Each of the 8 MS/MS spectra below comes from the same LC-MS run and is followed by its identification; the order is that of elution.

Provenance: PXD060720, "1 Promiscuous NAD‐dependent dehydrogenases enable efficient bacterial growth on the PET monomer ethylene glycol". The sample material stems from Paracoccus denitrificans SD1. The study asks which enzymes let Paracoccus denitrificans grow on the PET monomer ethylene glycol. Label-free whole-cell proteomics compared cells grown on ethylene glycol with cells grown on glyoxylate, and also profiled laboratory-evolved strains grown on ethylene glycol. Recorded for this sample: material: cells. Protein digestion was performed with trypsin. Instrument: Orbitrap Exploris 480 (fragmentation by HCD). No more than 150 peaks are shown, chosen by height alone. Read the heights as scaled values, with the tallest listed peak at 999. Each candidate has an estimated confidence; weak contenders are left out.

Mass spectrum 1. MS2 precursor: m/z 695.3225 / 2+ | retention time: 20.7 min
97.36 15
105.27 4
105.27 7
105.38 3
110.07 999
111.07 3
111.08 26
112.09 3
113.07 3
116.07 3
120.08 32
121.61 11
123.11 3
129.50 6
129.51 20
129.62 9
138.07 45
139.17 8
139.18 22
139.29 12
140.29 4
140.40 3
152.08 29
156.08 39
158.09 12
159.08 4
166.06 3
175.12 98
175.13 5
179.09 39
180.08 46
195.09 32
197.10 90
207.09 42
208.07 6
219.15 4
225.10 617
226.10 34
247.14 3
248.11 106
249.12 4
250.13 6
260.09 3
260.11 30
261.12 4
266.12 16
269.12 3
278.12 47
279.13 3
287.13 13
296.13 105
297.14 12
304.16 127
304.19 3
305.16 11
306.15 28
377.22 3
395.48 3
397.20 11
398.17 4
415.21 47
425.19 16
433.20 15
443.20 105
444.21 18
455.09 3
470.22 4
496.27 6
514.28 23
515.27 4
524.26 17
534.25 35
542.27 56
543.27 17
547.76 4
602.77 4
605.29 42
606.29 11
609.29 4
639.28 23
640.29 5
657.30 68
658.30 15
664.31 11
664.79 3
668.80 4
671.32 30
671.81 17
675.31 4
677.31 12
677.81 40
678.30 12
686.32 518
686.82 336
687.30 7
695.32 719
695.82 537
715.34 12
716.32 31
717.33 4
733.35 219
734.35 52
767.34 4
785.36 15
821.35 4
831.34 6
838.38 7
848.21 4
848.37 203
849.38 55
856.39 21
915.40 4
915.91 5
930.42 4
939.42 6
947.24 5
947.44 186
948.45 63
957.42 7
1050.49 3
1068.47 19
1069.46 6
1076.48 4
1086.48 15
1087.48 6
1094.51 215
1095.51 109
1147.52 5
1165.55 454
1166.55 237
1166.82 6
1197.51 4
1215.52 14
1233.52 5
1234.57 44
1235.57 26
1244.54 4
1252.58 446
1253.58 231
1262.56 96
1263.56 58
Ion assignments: [(175.12, "y1 +R"), (304.16, "y2 +E"), (433.20, "y3 +E"), (534.25, "y4 +T"), (605.29, "y5 +A"), (733.35, "y6 +Q"), (848.37, "y7 +D"), (947.44, "y8 +V"), (1094.51, "y9 +F"), (547.76, "y9^2"), (1165.55, "y10 +A"), (1252.58, "y11 +S"), (225.10, "b2 +HS"), (296.13, "b3 +A"), (443.20, "b4 +F"), (542.27, "b5 +V"), (657.30, "b6 +D"), (785.36, "b7 +Q"), (856.39, "b8 +A"), (1086.48, "b10 +TE"), (1215.52, "b11 +E"), (158.09, "y1-NH3"), (287.13, "y2-NH3"), (715.34, "y6-H2O"), (716.32, "y6-NH3"), (831.34, "y7-NH3"), (930.42, "y8-NH3"), (1234.57, "y11-H2O"), (207.09, "b2-H2O"), (278.12, "b3-H2O"), (425.19, "b4-H2O"), (524.26, "b5-H2O"), (639.28, "b6-H2O"), (767.34, "b7-H2O"), (838.38, "b8-H2O"), (939.42, "b9-H2O"), (470.22, "b9-H2O^2"), (1068.47, "b10-H2O"), (1197.51, "b11-H2O"), (197.10, "a2"), (415.21, "a4"), (514.28, "a5"), (686.32, "parent-H2O^2"), (695.32, "parent^2"), (159.08, "int(SA)"), (219.15, "int(FV-CO)"), (247.14, "int(FV)"), (306.15, "int(SAF)"), (110.07, "imm. H"), (112.09, "imm. R-NH3"), (120.08, "imm. F"), (111.08, "imm. H+i"), (226.10, "b2+i"), (279.13, "b3-H2O+i"), (297.14, "b3+i"), (305.16, "y2+i"), (444.21, "b4+i"), (543.27, "b5+i"), (606.29, "y5+i"), (640.29, "b6-H2O+i"), (658.30, "b6+i"), (686.82, "parent-H2O^2+i"), (695.82, "parent^2+i"), (717.33, "y6-NH3+i"), (734.35, "y6+i"), (849.38, "y7+i"), (948.45, "y8+i"), (1069.46, "b10-H2O+i"), (1087.48, "b10+i"), (1095.51, "y9+i"), (1166.55, "y10+i"), (1235.57, "y11-H2O+i"), (1253.58, "y11+i")]
Rank 1: HSAFVDQATEER
Confidence: almost certain, 99%
Bonds covered: 11 of 11
Taxon: Paracoccus denitrificans
Neutral mass: 1388.630 Da
Order taken from the database: none

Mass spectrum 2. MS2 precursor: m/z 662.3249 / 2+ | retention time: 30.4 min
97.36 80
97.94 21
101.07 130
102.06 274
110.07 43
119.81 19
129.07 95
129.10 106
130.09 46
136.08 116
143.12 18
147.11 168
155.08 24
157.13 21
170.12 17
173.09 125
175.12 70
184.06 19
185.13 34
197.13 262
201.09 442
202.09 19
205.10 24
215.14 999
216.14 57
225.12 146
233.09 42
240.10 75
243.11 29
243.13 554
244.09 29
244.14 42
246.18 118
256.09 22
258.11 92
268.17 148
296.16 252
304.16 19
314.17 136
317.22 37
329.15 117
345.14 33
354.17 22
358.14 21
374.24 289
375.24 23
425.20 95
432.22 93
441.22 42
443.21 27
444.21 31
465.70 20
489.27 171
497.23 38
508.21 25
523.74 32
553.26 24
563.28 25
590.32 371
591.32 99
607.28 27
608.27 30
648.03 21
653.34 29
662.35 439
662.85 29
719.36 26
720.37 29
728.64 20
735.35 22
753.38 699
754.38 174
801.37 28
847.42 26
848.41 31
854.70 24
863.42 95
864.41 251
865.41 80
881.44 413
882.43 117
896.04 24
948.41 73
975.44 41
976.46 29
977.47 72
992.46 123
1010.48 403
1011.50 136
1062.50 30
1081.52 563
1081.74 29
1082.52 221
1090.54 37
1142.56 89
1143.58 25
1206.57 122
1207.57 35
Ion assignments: [(147.11, "y1 +K"), (246.18, "y2 +V"), (317.22, "y3 +A"), (374.24, "y4 +G"), (489.27, "y5 +D"), (590.32, "y6 +T"), (753.38, "y7 +Y"), (881.44, "y8 +Q"), (441.22, "y8^2"), (1010.48, "y9 +E"), (1081.52, "y10 +A"), (243.13, "b2 +EL"), (314.17, "b3 +A"), (443.21, "b4 +E"), (129.10, "y1-H2O"), (130.09, "y1-NH3"), (863.42, "y8-H2O"), (864.41, "y8-NH3"), (432.22, "y8-H2O^2"), (992.46, "y9-H2O"), (497.23, "y9-NH3^2"), (225.12, "b2-H2O"), (296.16, "b3-H2O"), (425.20, "b4-H2O"), (553.26, "b5-H2O"), (102.06, "a1"), (215.14, "a2"), (129.07, "int(GA)"), (157.13, "int(LA-CO)"), (173.09, "int(AE-CO)"), (185.13, "int(LA)"), (201.09, "int(AE)"), (240.10, "int(EQ-H2O)"), (244.09, "int(DGA)"), (258.11, "int(EQ)"), (329.15, "int(AEQ)"), (345.14, "int(TDGA)"), (508.21, "int(QYTD)"), (101.07, "imm. Q"), (136.08, "imm. Y"), (202.09, "int(AE)+i"), (216.14, "a2+i"), (244.14, "b2+i"), (375.24, "y4+i"), (591.32, "y6+i"), (754.38, "y7+i"), (882.43, "y8+i"), (1082.52, "y10+i")]
Rank 1: ELAEQYTDGAVK
Confidence: almost certain, 99%
Bonds covered: 10 of 11
Taxon: Paracoccus denitrificans
Neutral mass: 1322.635 Da
Order taken from the database: E1-L2

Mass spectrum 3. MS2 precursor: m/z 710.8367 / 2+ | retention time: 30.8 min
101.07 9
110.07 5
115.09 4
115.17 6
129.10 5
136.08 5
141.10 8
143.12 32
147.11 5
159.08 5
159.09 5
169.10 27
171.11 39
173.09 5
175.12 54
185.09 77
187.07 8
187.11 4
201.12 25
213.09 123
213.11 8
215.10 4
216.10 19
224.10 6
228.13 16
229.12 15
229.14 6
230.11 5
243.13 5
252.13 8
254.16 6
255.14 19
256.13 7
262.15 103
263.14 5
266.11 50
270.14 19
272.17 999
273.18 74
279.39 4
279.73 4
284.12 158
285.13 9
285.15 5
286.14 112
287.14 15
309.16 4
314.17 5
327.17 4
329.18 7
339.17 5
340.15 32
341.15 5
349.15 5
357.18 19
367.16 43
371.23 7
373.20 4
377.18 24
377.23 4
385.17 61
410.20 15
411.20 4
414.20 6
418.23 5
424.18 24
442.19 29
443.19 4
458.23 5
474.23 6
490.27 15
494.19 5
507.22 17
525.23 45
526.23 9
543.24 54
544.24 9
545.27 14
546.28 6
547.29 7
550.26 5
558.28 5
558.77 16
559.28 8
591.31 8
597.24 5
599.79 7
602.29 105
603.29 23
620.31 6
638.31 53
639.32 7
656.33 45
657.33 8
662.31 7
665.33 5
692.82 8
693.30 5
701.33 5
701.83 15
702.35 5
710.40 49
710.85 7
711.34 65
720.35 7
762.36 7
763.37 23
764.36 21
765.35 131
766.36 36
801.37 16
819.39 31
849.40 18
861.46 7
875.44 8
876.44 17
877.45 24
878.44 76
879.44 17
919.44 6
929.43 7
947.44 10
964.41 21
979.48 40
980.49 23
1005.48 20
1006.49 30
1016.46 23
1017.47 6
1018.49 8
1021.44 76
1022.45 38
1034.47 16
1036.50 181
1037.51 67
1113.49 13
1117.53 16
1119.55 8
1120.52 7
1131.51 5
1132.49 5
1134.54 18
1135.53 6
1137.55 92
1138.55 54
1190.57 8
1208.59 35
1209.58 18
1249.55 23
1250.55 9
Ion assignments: [(175.12, "y1 +R"), (272.17, "y2 +P"), (474.23, "y4 +SD"), (545.27, "y5 +A"), (602.29, "y6 +G"), (765.35, "y7 +Y"), (878.44, "y8 +L"), (979.48, "y9 +T"), (1036.50, "y10 +G"), (1137.55, "y11 +T"), (1208.59, "y12 +A"), (213.09, "b2 +DP"), (284.12, "b3 +A"), (385.17, "b4 +T"), (442.19, "b5 +G"), (543.24, "b6 +T"), (656.33, "b7 +L"), (819.39, "b8 +Y"), (947.44, "b10 +GA"), (254.16, "y2-H2O"), (255.14, "y2-NH3"), (1018.49, "y10-H2O"), (1119.55, "y11-H2O"), (1120.52, "y11-NH3"), (1190.57, "y12-H2O"), (266.11, "b3-H2O"), (367.16, "b4-H2O"), (424.18, "b5-H2O"), (525.23, "b6-H2O"), (638.31, "b7-H2O"), (929.43, "b10-H2O"), (1016.46, "b11-H2O"), (185.09, "a2"), (256.13, "a3"), (357.18, "a4"), (701.83, "parent-H2O^2"), (141.10, "int(PA-CO)"), (159.08, "int(TG)"), (169.10, "int(PA)"), (173.09, "int(AT)"), (216.10, "int(GAS)"), (230.11, "int(ATG)"), (252.13, "int(PAT-H2O)"), (270.14, "int(PAT)"), (327.17, "int(PATG)"), (136.08, "imm. Y"), (273.18, "y2+i"), (285.13, "b3+i"), (443.19, "b5+i"), (526.23, "b6-H2O+i"), (544.24, "b6+i"), (603.29, "y6+i"), (639.32, "b7-H2O+i"), (657.33, "b7+i"), (766.36, "y7+i"), (879.44, "y8+i"), (1017.47, "b11-H2O+i"), (1037.51, "y10+i"), (1138.55, "y11+i")]
Rank 1: DPATGTLYGASDPR
Confidence: almost certain, 99%
Bonds covered: 11 of 13
Taxon: Paracoccus denitrificans
Neutral mass: 1419.659 Da
Order taken from the database: D1-P2, S11-D12
Looks chimeric with: ADVQELTDQGVDK/2 at m/z 709.34, with y1 147.11, b2 187.07, b3 286.14, b4 414.20, y4 418.23, y5 546.28, y7 762.36

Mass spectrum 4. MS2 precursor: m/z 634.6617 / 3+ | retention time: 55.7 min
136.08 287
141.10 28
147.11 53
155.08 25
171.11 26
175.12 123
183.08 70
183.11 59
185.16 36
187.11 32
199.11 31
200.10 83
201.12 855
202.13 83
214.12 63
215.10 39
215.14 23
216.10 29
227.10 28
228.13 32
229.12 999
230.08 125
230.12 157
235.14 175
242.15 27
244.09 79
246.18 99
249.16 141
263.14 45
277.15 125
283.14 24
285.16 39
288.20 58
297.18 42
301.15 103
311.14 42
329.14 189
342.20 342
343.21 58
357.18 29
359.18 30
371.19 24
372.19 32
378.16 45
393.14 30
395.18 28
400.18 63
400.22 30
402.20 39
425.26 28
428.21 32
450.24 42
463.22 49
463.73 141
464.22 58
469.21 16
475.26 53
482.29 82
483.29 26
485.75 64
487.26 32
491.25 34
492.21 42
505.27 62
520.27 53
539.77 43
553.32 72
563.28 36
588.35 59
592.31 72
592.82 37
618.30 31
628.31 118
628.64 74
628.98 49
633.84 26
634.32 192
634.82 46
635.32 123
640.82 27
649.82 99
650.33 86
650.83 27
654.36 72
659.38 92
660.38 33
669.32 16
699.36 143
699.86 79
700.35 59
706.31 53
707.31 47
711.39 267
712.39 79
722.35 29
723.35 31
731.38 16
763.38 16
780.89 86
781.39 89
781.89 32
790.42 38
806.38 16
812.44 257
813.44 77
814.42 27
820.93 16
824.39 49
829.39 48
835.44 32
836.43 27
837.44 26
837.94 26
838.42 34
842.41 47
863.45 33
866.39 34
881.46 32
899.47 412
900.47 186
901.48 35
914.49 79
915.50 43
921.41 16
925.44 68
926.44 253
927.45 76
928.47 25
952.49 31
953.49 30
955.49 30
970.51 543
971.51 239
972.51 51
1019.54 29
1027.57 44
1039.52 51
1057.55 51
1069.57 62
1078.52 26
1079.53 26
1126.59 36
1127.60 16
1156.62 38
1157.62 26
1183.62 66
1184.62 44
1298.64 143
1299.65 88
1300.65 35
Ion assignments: [(175.12, "y1 +R"), (288.20, "y2 +L"), (425.26, "y3 +H"), (482.29, "y4 +G"), (553.32, "y5 +A"), (654.36, "y6 +T"), (711.39, "y7 +G"), (812.44, "y8 +T"), (899.47, "y9 +S"), (450.24, "y9^2"), (970.51, "y10 +A"), (485.75, "y10^2"), (1069.57, "y11 +V"), (1126.59, "y12 +G"), (1183.62, "y13 +G"), (592.31, "y13^2"), (1298.64, "y14 +D"), (649.82, "y14^2"), (699.36, "y15^2 +V"), (780.89, "y16^2 +Y"), (229.12, "b2 +DL"), (342.20, "b3 +L"), (505.27, "b4 +Y"), (881.46, "y9-H2O"), (952.49, "y10-H2O"), (640.82, "y14-H2O^2"), (201.12, "a2"), (171.11, "int(VA)"), (187.11, "int(VD-CO)"), (214.12, "int(GGV)"), (215.10, "int(VD)"), (228.13, "int(GVA)"), (230.08, "int(DGG)"), (235.14, "int(YV-CO)"), (249.16, "int(LY-CO)"), (263.14, "int(YV)"), (277.15, "int(LY)"), (285.16, "int(GGVA)"), (329.14, "int(VDGG)"), (491.25, "int(LYVD)"), (136.08, "imm. Y"), (202.13, "a2+i"), (230.12, "b2+i"), (343.21, "b3+i"), (483.29, "y4+i"), (592.82, "y13^2+i"), (650.33, "y14^2+i"), (650.83, "y14^2+2i"), (699.86, "y15^2+i"), (712.39, "y7+i"), (781.39, "y16^2+i"), (781.89, "y16^2+2i"), (813.44, "y8+i"), (900.47, "y9+i"), (901.48, "y9+2i"), (953.49, "y10-H2O+i"), (971.51, "y10+i"), (972.51, "y10+2i"), (1127.60, "y12+i"), (1184.62, "y13+i"), (1299.65, "y14+i"), (1300.65, "y14+2i")]
Rank 1: DLLYVDGGVASTGTAGHLR
Confidence: almost certain, 99%
Bonds covered: 17 of 18
Taxon: Paracoccus denitrificans
Neutral mass: 1900.963 Da
Order taken from the database: D1-L2
Looks chimeric with: FLVHGGSSGIGTMAIQTAR/3 at m/z 635.00, with y4 475.26, y5 588.35, y6 659.38, y7 790.42, b9 842.41

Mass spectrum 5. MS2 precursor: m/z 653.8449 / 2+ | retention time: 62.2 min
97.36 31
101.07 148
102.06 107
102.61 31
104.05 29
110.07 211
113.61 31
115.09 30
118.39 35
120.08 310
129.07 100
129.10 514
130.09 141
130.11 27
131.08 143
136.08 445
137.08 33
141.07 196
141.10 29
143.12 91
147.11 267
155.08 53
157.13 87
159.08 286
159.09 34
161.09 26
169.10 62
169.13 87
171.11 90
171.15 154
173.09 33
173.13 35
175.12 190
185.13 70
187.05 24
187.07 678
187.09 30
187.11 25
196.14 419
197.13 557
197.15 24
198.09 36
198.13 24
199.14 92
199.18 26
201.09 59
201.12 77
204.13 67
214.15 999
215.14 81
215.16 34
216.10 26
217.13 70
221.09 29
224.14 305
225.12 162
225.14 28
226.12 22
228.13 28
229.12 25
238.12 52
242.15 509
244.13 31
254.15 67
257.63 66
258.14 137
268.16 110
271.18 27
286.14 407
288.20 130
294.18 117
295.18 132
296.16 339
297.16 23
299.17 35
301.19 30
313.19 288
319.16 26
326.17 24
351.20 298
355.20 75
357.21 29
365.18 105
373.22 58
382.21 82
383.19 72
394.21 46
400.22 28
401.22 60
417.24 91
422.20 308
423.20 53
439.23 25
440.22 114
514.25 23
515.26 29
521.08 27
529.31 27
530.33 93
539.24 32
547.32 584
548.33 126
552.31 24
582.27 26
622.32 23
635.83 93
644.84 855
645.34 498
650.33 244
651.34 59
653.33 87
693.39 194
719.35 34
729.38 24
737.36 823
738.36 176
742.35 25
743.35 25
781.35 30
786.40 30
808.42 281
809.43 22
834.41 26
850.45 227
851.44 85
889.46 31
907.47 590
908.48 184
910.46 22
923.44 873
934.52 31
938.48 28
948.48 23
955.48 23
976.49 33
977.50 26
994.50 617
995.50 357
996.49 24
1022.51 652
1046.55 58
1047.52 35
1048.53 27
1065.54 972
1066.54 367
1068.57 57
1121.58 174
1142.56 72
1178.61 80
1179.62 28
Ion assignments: [(147.11, "y1 +K"), (294.18, "y2 +F"), (351.20, "y3 +G"), (547.32, "y5 +PV"), (650.33, "y6 +C"), (737.36, "y7 +S"), (850.45, "y8 +L"), (907.47, "y9 +G"), (994.50, "y10 +S"), (1065.54, "y11 +A"), (1178.61, "y12 +L"), (242.15, "b2 +QL"), (313.19, "b3 +A"), (400.22, "b4 +S"), (129.10, "y1-H2O"), (130.09, "y1-NH3"), (889.46, "y9-H2O"), (976.49, "y10-H2O"), (1047.52, "y11-H2O"), (224.14, "b2-H2O"), (225.12, "b2-NH3"), (295.18, "b3-H2O"), (296.16, "b3-NH3"), (382.21, "b4-H2O"), (383.19, "b4-NH3"), (439.23, "b5-H2O"), (440.22, "b5-NH3"), (552.31, "b6-H2O"), (742.35, "b8-H2O"), (938.48, "b10-H2O"), (1142.56, "b12-H2O"), (101.07, "a1"), (214.15, "a2"), (644.84, "parent-H2O^2"), (131.08, "int(AS-CO)"), (141.07, "int(AS-H2O)"), (143.12, "int(GL-CO)"), (157.13, "int(LA-CO)"), (159.08, "int(AS)"), (169.13, "int(PV-CO)"), (171.11, "int(GL)"), (173.13, "int(LS-CO)"), (185.13, "int(LA)"), (197.13, "int(PV)"), (198.09, "int(ASG-H2O)"), (201.12, "int(LS)"), (216.10, "int(ASG)"), (254.15, "int(PVG)"), (258.14, "int(SGL)"), (401.22, "int(PVGF)"), (120.08, "imm. F"), (130.11, "y1-H2O+i"), (198.13, "int(PV)+i"), (215.16, "a2+i"), (225.14, "b2-H2O+i"), (297.16, "b3-NH3+i"), (548.33, "y5+i"), (645.34, "parent-H2O^2+i"), (651.34, "y6+i"), (738.36, "y7+i"), (908.48, "y9+i"), (977.50, "y10-H2O+i"), (995.50, "y10+i"), (1048.53, "y11-H2O+i"), (1066.54, "y11+i"), (1179.62, "y12+i")]
Rank 1: QLASGLSCPVGFK
Confidence: highly likely, 90%
Taxon: Paracoccus denitrificans
Neutral mass: 1305.675 Da
Looks chimeric with: GEVVDDYLELR/2 at m/z 654.33, with y1 175.12, b2 187.07, b3 286.14, y2 288.20, y3 417.24, y4 530.33, y5 693.39, y6 808.42, y7 923.44, y8 1022.51, y9 1121.58

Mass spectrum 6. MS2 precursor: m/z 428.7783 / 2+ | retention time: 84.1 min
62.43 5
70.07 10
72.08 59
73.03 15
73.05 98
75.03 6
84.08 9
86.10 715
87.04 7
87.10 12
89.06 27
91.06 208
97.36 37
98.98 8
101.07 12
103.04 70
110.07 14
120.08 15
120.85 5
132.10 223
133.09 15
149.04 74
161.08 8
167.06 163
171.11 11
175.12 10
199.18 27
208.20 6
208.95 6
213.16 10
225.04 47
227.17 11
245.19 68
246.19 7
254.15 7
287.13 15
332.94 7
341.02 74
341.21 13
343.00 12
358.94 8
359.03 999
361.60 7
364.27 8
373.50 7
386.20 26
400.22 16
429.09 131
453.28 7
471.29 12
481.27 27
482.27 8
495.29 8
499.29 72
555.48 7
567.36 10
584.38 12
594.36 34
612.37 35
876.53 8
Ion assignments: [(132.10, "y1 +I"), (245.19, "y2 +L"), (171.11, "b2 +IG"), (400.22, "b4 +TQ"), (499.29, "b5 +V"), (612.37, "b6 +L"), (227.17, "y2-H2O"), (254.15, "b3-H2O"), (481.27, "b5-H2O"), (594.36, "b6-H2O"), (471.29, "a5"), (584.38, "a6"), (287.13, "int(GTQ)"), (386.20, "int(GTQV)"), (72.08, "imm. V"), (86.10, "imm. L/I"), (101.07, "imm. Q"), (87.10, "imm. L/I+i")]
Rank 1: IGTQVLLI
Confidence: almost certain, 99%
Bonds covered: 5 of 7
Taxon: Paracoccus denitrificans
Neutral mass: 855.542 Da
Order taken from the database: I1-G2, T3-Q4

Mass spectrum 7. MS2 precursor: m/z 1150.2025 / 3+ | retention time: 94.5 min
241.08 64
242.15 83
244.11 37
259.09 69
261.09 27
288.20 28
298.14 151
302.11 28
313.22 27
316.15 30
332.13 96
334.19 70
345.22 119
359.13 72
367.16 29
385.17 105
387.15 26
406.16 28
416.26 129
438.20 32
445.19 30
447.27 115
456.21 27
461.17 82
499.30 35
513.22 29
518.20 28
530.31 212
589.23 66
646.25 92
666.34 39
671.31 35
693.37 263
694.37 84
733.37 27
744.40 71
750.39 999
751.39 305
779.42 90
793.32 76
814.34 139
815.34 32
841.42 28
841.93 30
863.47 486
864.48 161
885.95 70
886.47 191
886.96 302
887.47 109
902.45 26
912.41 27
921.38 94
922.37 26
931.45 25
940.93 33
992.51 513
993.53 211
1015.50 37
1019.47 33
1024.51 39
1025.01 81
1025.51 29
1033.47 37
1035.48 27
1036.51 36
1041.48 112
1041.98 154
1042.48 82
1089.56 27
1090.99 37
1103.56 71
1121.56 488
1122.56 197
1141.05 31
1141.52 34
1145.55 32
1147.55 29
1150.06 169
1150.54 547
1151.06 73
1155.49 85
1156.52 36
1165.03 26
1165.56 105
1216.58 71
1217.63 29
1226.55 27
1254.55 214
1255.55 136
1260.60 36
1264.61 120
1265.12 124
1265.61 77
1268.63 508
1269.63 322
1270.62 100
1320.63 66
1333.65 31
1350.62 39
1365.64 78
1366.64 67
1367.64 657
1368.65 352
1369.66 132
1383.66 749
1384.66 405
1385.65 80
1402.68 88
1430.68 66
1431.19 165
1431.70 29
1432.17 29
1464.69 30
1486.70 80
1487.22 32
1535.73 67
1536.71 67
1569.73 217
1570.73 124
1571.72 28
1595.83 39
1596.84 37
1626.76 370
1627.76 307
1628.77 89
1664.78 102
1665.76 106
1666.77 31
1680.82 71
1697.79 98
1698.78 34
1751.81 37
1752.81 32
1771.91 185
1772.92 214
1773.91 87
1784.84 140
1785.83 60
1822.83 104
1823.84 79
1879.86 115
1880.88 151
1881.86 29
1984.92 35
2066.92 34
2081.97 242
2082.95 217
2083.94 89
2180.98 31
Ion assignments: [(288.20, "y2 +LR"), (345.22, "y3 +G"), (416.26, "y4 +A"), (530.31, "y5 +N"), (693.37, "y6 +Y"), (750.39, "y7 +G"), (863.47, "y8 +L"), (992.51, "y9 +E"), (1121.56, "y10 +E"), (1268.63, "y11 +F"), (1383.66, "y12 +D"), (1569.73, "y13 +W"), (1626.76, "y14 +G"), (1697.79, "y15 +A"), (1784.84, "y16 +S"), (1984.92, "y18 +AE"), (2081.97, "y19 +P"), (1041.48, "y19^2"), (1147.55, "y21^2 +VI"), (1264.61, "y23^2 +PH"), (1430.68, "y26^2 +GFQ"), (332.13, "b3 +AME"), (461.17, "b4 +E"), (589.23, "b5 +Q"), (646.25, "b6 +G"), (793.32, "b7 +F"), (921.38, "b8 +Q"), (1155.49, "b10 +PH"), (1254.55, "b11 +V"), (1367.64, "b12 +I"), (1464.69, "b13 +P"), (1535.73, "b14 +A"), (1664.78, "b15 +E"), (1751.81, "b16 +S"), (1822.83, "b17 +A"), (1879.86, "b18 +G"), (1033.47, "b19^2 +W"), (2180.98, "b20 +D"), (1090.99, "b20^2"), (733.37, "y7-NH3"), (1103.56, "y10-H2O"), (1365.64, "y12-H2O"), (1350.62, "b12-NH3"), (1226.55, "a11"), (241.08, "int(EE-H2O)"), (242.15, "int(AGL)"), (244.11, "int(GW)"), (259.09, "int(EE)"), (261.09, "int(ME)"), (298.14, "int(PAE)"), (302.11, "int(WD)"), (334.19, "int(PHV)"), (359.13, "int(GWD)"), (385.17, "int(PAES)"), (387.15, "int(EEQ)"), (406.16, "int(FEE)"), (447.27, "int(PHVI)"), (456.21, "int(PAESA)"), (694.37, "y6+i"), (751.39, "y7+i"), (864.48, "y8+i"), (993.53, "y9+i"), (1041.98, "y19^2+i"), (1042.48, "y19^2+2i"), (1122.56, "y10+i"), (1255.55, "b11+i"), (1269.63, "y11+i"), (1366.64, "y12-H2O+i"), (1368.65, "b12+i"), (1369.66, "b12+2i"), (1384.66, "y12+i"), (1385.65, "y12+2i"), (1431.19, "y26^2+i"), (1570.73, "y13+i"), (1627.76, "y14+i"), (1628.77, "y14+2i"), (1698.78, "y15+i"), (1752.81, "b16+i"), (1823.84, "b17+i"), (1880.88, "b18+i")]
Rank 1: AMEEQGFQPHVIPAESAGWDFEELGYNAGLR
Confidence: almost certain, 99%
Bonds covered: 26 of 30
Taxon: Paracoccus denitrificans
Neutral mass: 3447.586 Da
Order taken from the database: A1-E3, P9-H10, L30-R31

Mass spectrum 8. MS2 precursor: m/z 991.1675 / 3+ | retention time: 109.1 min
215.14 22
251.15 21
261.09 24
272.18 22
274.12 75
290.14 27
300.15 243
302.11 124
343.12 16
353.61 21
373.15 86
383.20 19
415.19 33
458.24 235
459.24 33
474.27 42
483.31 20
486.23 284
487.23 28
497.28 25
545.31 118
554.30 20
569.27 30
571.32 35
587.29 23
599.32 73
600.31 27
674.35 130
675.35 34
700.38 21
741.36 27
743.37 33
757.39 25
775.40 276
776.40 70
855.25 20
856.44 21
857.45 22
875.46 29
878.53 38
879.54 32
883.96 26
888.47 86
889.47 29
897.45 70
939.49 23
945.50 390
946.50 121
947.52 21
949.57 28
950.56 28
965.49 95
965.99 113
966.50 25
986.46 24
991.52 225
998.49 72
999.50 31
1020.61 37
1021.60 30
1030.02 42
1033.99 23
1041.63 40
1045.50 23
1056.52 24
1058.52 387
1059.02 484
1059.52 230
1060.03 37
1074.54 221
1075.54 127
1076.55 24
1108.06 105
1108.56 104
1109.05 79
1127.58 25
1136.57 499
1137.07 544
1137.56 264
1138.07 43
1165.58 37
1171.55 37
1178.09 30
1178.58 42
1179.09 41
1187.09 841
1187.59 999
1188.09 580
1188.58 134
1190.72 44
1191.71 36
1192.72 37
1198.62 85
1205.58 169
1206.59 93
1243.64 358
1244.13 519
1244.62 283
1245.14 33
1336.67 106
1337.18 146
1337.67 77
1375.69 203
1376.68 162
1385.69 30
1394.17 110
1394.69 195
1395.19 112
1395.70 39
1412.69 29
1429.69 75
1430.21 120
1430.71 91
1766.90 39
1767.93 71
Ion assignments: [(290.14, "y2 +DR"), (474.27, "y4 +AL"), (545.31, "y5 +A"), (674.35, "y6 +E"), (775.40, "y7 +T"), (888.47, "y8 +L"), (945.50, "y9 +G"), (1074.54, "y10 +E"), (1205.58, "y11 +M"), (1375.69, "y13 +GL"), (965.49, "y18^2"), (1030.02, "y19^2 +E"), (1058.52, "y20^2 +G"), (1108.06, "y21^2 +V"), (1136.57, "y22^2 +G"), (1187.09, "y23^2 +T"), (1243.64, "y24^2 +L"), (1336.67, "y25^2 +W"), (1394.17, "y26^2 +D"), (1429.69, "y27^2 +A"), (300.15, "b3 +IAD"), (486.23, "b4 +W"), (599.32, "b5 +L"), (700.38, "b6 +T"), (757.39, "b7 +G"), (1198.62, "b11"), (1766.90, "b17"), (883.96, "b17^2"), (1056.52, "y10-H2O"), (1127.58, "y22-H2O^2"), (1178.09, "y23-H2O^2"), (1385.69, "y26-NH3^2"), (875.46, "b17-NH3^2"), (1033.99, "b20-NH3^2"), (458.24, "a4"), (571.32, "a5"), (215.14, "int(LT)"), (261.09, "int(ME)"), (274.12, "int(DW-CO)"), (302.11, "int(DW)"), (373.15, "int(ADW)"), (383.20, "int(ERP)"), (415.19, "int(DWL)"), (459.24, "a4+i"), (487.23, "b4+i"), (600.31, "b5+i"), (675.35, "y6+i"), (776.40, "y7+i"), (889.47, "y8+i"), (946.50, "y9+i"), (1059.02, "y20^2+i"), (1059.52, "y20^2+2i"), (1075.54, "y10+i"), (1076.55, "y10+2i"), (1108.56, "y21^2+i"), (1109.05, "y21^2+2i"), (1137.07, "y22^2+i"), (1137.56, "y22^2+2i"), (1138.07, "y22^2+3i"), (1187.59, "y23^2+i"), (1188.09, "y23^2+2i"), (1206.59, "y11+i"), (1244.13, "y24^2+i"), (1337.18, "y25^2+i"), (1337.67, "y25^2+2i"), (1376.68, "y13+i")]
Rank 1: IADWLTGVGERPSVDGLMEGLTEAALDR
Confidence: almost certain, 99%
Bonds covered: 21 of 27
Taxon: Paracoccus denitrificans
Neutral mass: 2970.481 Da
Order taken from the database: P12-D15, G16-L17, A25-L26, D27-R28